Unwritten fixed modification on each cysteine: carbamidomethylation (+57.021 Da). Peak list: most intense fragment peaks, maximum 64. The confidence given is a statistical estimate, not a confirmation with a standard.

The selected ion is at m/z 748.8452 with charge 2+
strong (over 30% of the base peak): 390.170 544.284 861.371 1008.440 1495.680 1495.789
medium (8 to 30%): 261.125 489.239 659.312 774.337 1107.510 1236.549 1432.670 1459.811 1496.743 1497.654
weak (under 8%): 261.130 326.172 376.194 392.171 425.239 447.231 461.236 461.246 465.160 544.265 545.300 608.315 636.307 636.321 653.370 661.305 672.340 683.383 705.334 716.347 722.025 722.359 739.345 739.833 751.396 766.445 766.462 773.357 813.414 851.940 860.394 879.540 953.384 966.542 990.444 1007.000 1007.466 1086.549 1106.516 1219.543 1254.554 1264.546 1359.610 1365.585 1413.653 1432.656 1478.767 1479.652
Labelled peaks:
* 376.194 = y3 +NSR
* 447.231 = y4 +A
* 544.284 = y5 +P
* 659.312 = y6 +D
* 774.337 = y7 +N[Deamidated]
* 861.371 = y8 +S
* 1008.440 = y9 +F
* 1107.510 = y10 +V
* 1236.549 = y11 +E
* 261.125 = b2 +M[Oxidation]I
* 390.170 = b3 +E
* 489.239 = b4 +V
* 636.307 = b5 +F
* 953.384 = b8 +SN[Deamidated]D
* 326.172 = b3-64
* 425.239 = b4-64
* 705.334 = b6-18
* 461.246 = a4
* 608.315 = a5
* 739.833 = prec-18(2+)
* 465.160 = internal FSN[Deamidated]D
What it could be:
1) M[Oxidation]IEVFSN[Deamidated]DPANSR, high, 99%
Mass error: +9.7 ppm; Share of listed intensity explained: 53%; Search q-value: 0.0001; Order not fixed by the main ion series: M1-I2, N11-R13

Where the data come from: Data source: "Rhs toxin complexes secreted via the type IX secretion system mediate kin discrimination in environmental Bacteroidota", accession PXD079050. Organism(s): Chryseobacterium nematophagum. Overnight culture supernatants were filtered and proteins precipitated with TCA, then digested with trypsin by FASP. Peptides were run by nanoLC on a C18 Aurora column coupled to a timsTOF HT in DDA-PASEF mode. The sample: material: culture supernatant (secreted proteins); time: overnight culture; extract: TCA precipitation. Protease used: trypsin. Spectra were acquired on timsTOF HT.